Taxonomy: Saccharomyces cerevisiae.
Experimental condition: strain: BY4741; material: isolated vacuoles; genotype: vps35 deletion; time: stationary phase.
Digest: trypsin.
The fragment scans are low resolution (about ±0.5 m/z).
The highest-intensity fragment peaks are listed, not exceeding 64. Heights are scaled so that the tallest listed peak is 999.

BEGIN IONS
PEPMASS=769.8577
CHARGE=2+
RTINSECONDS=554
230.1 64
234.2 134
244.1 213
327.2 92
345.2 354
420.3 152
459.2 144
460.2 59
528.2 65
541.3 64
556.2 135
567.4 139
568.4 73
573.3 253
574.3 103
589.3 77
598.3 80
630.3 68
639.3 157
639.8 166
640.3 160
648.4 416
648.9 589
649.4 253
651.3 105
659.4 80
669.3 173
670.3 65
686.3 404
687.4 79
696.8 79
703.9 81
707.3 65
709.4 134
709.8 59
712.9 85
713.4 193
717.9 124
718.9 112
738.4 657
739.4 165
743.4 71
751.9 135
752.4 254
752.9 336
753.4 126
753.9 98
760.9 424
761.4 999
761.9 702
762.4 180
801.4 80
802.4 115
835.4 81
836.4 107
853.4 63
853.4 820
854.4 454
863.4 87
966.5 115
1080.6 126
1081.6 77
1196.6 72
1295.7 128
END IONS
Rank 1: NETNNIDGNFK(+58.01)SK
Confidence: 75%
Neutral mass: 1537.701 Da
Labelled peaks: 234.2 y2; 244.1 b2; 327.2 b3-H2O; 345.2 b3; 420.3 y3; 459.2 b4; 460.2 b4+i; 541.3 y9²⁺; 556.2 b5-NH3; 567.4 y4; 573.3 b5; 574.3 b5+i; 639.3 y11-H2O²⁺; 648.4 y11²⁺; 669.3 b6-NH3; 670.3 b6-NH3+i; 686.3 b6; 687.4 b6+i; 696.8 b12²⁺; 703.9 y12-H2O²⁺; 712.9 y12²⁺; 738.4 y6; 739.4 y6+i; 760.9 parent-H2O²⁺; 801.4 b7; 835.4 y7-H2O; 836.4 y7-NH3; 853.4 y7; 854.4 y7+i; 966.5 y8; 1080.6 y9; 1081.6 y9+i; 1295.7 y11